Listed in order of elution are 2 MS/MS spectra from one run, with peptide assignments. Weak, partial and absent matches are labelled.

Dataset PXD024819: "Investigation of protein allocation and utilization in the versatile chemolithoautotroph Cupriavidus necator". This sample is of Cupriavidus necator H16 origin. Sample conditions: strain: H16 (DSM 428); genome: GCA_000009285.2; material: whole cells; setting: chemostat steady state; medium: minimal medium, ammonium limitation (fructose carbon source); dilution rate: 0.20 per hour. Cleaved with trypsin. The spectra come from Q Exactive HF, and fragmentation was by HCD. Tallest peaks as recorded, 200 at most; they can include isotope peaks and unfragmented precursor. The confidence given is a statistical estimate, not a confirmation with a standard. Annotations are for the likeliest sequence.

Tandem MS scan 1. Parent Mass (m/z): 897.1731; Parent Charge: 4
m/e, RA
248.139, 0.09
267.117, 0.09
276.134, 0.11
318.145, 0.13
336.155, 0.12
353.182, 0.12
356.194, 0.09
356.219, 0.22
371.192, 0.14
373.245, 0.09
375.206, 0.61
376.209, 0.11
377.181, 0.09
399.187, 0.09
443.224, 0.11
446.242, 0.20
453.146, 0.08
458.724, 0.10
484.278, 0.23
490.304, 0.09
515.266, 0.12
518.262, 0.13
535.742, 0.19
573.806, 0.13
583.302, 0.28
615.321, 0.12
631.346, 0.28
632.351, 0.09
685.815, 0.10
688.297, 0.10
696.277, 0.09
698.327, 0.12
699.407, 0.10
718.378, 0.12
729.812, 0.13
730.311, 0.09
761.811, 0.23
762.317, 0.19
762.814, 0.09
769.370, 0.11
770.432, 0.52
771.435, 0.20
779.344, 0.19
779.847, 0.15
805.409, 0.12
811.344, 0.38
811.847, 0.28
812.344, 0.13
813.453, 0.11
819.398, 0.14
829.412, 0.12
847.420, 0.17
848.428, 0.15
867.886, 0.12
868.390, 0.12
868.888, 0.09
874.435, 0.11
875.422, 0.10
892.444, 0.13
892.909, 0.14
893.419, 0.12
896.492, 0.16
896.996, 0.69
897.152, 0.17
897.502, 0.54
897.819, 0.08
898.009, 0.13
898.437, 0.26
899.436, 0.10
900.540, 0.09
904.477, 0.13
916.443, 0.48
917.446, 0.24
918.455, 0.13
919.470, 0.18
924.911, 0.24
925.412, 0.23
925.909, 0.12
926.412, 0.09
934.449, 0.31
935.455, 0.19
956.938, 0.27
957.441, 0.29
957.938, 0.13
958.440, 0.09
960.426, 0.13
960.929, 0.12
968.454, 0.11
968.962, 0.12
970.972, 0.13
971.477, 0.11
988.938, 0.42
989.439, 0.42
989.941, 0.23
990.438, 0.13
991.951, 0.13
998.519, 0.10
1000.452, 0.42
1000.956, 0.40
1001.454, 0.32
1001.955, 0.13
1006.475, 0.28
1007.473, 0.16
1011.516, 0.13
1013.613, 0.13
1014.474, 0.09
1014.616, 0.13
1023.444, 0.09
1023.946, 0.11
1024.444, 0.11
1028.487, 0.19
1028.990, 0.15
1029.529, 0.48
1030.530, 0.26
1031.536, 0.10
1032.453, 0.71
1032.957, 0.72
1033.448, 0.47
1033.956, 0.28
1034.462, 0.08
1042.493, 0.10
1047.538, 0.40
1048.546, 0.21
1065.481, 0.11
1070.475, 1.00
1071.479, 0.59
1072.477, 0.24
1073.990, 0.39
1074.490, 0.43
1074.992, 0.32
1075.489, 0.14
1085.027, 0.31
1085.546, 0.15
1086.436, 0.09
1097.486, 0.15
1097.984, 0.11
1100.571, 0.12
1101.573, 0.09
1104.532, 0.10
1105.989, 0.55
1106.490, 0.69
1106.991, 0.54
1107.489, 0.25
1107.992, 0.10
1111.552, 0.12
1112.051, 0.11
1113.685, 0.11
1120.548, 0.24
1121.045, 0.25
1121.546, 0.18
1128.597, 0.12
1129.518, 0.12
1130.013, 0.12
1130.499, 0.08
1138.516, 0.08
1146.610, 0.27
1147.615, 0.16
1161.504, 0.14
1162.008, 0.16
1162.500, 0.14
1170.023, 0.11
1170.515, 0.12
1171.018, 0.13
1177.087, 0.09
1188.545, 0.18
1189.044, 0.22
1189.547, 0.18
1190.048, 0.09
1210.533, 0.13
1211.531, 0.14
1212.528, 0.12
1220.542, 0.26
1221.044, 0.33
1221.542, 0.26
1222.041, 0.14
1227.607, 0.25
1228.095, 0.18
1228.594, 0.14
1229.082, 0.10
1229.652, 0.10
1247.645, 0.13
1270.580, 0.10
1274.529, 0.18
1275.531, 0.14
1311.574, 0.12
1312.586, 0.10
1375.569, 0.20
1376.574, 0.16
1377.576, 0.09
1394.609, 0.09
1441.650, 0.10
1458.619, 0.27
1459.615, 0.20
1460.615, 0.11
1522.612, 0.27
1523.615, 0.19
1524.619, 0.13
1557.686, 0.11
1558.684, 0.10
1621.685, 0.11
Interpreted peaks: 248.139 -> QF-CO internal; 276.134 -> QF internal; 353.182 -> ELQ-H2O internal; 356.194 -> GANL internal; 356.219 -> b3; 371.192 -> ELQ internal; 375.206 -> y3; 376.209 -> y3 M+1; 377.181 -> TQF internal; 446.242 -> y4; 453.146 -> MTGM(diox) internal; 484.278 -> b4; 518.262 -> ELQF internal; 535.742 -> y10++; 583.302 -> y5; 631.346 -> b5; 632.351 -> b5 M+1; 698.327 -> y6; 718.378 -> b6; 729.812 -> y14-CH4SO++; 730.311 -> y14-CH4SO++ M+1; 761.811 -> y14++; 762.317 -> y14++ M+1; 762.814 -> y14++ M+2; 769.370 -> y7; 779.344 -> y15-CH4SO++; 779.847 -> y15-CH4SO++ M+1; 811.344 -> y15++; 811.847 -> y15++ M+1; 812.344 -> y15++ M+2; 829.412 -> b7-H2O; 847.420 -> b7; 848.428 -> b7 M+1; 867.886 -> y16++; 868.390 -> y16++ M+1; 868.888 -> y16++ M+2; 892.909 -> precursor-NH3++++; 916.443 -> b8-H2O; 917.446 -> b8-H2O M+1; 918.455 -> b8-H2O M+2; 924.911 -> y17++; 925.412 -> y17++ M+1; 925.909 -> y17++ M+2; 926.412 -> y17++ M+3; 934.449 -> b8; 935.455 -> b8 M+1; 956.938 -> y19-CH4SO++; 957.441 -> y19-CH4SO++ M+1; 957.938 -> y19-CH4SO++ M+2; 958.440 -> y19-CH4SO++ M+3; 960.426 -> y18++; 960.929 -> y18++ M+1; 988.938 -> y19++; 989.439 -> y19++ M+1; 989.941 -> y19++ M+2; 990.438 -> y19++ M+3; 1000.452 -> y20-CH4SO++; 1000.956 -> y20-CH4SO++ M+1; 1001.454 -> y20-CH4SO++ M+2; 1001.955 -> y20-CH4SO++ M+3; 1006.475 -> y10-CH4SO; 1007.473 -> y10-CH4SO M+1; 1023.444 -> y20-H2O++; 1023.946 -> y20-H2O++ M+1; 1024.444 -> y20-H2O++ M+2; 1029.529 -> b9-H2O; 1030.530 -> b9-H2O M+1; 1031.536 -> b9-H2O M+2; 1032.453 -> y20++; 1032.957 -> y20++ M+1; 1047.538 -> b9; 1048.546 -> b9 M+1; 1070.475 -> y10; 1071.479 -> y10 M+1; 1072.477 -> y10 M+2; 1073.990 -> y21-CH4SO++; 1074.490 -> y21-CH4SO++ M+1; 1074.992 -> y21-CH4SO++ M+2; 1075.489 -> y21-CH4SO++ M+3; 1097.486 -> y21-NH3++; 1097.984 -> y21-NH3++ M+1; 1105.989 -> y21++; 1106.490 -> y21++ M+1; 1106.991 -> y21++ M+2; 1107.489 -> y21++ M+3; 1128.597 -> b10-H2O; 1146.610 -> b10; 1147.615 -> b10 M+1; 1161.504 -> y22-NH3++; 1162.008 -> y22-NH3++ M+1; 1162.500 -> y22-NH3++ M+2; 1170.023 -> y22++; 1170.515 -> y22++ M+1; 1171.018 -> y22++ M+2; 1188.545 -> y23-CH4SO++; 1189.044 -> y23-CH4SO++ M+1; 1189.547 -> y23-CH4SO++ M+2; 1190.048 -> y23-CH4SO++ M+3; 1211.531 -> y23-H2O++; 1220.542 -> y23++; 1221.044 -> y23++ M+1; 1221.542 -> y23++ M+2; 1222.041 -> y23++ M+3; 1229.652 -> b11-H2O; 1247.645 -> b11; 1458.619 -> y14-CH4SO; 1459.615 -> y14-CH4SO M+1; 1460.615 -> y14-CH4SO M+2; 1522.612 -> y14; 1523.615 -> y14 M+1; 1524.619 -> y14 M+2; 1557.686 -> y15-CH4SO; 1558.684 -> y15-CH4SO M+1; 1621.685 -> y15
First choice: IELQFSESLVTQFSGANLVMTGM(diox)PGM(ox)ADHAPMK
Match probability: 0.70
Could also be: IELQFSESLVTQFSGANLVM(ox)TGM(diox)PGMADHAPMK (0.10); IELQFSESLVTQFSGANLVM(ox)TGMPGM(diox)ADHAPMK (0.10)
The peaks do not settle the modification site.

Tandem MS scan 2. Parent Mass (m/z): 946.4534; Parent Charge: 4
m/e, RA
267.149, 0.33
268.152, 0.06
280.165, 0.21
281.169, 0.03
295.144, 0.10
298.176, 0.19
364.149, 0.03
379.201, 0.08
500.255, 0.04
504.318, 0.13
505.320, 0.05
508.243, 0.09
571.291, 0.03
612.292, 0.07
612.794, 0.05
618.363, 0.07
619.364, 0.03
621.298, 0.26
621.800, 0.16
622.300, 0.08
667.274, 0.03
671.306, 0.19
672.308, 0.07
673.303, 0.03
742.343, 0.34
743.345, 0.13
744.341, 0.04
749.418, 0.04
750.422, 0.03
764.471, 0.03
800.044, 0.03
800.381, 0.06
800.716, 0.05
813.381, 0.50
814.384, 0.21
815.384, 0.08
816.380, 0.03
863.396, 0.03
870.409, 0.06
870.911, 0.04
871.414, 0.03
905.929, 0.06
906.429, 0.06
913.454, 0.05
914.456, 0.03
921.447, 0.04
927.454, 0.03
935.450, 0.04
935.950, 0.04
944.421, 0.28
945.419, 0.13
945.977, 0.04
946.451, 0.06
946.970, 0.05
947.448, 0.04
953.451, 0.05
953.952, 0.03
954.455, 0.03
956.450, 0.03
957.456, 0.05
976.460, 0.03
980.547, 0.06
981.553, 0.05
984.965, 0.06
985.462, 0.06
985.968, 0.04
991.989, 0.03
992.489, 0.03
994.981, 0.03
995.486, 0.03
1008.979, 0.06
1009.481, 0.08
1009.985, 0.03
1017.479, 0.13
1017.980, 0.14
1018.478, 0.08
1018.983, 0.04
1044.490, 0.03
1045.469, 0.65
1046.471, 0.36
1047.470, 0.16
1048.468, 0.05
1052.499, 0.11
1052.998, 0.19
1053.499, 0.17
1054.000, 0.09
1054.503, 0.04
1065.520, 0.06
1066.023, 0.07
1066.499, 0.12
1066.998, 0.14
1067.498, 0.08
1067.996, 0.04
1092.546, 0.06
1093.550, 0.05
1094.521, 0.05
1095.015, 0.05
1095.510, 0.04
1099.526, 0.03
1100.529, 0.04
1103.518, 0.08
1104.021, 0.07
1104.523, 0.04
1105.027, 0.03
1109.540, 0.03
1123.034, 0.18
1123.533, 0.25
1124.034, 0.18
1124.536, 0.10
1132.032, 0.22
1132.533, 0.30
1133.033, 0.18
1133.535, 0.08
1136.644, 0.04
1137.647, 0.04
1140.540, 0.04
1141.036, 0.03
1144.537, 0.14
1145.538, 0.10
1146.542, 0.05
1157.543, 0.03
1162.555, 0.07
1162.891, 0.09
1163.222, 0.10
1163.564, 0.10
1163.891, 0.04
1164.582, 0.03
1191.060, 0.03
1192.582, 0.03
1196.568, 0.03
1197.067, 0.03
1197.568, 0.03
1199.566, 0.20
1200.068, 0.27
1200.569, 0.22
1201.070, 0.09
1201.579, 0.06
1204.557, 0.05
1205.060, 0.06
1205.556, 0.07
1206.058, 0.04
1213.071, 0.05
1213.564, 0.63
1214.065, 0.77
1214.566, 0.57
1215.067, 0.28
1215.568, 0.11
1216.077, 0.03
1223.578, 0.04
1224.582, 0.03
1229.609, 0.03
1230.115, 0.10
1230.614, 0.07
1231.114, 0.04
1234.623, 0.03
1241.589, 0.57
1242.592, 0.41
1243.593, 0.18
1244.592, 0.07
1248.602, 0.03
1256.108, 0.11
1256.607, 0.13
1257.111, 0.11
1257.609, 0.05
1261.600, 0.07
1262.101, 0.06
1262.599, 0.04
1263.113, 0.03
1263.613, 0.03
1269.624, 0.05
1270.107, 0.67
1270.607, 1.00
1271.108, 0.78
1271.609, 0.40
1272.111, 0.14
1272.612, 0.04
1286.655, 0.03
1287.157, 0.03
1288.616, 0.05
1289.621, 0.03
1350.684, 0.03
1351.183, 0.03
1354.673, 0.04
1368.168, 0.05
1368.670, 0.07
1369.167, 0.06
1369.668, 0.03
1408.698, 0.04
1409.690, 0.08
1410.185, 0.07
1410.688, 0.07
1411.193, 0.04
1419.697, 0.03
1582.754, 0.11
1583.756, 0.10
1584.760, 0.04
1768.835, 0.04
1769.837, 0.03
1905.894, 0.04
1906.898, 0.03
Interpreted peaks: no ion series assigned
First choice: none found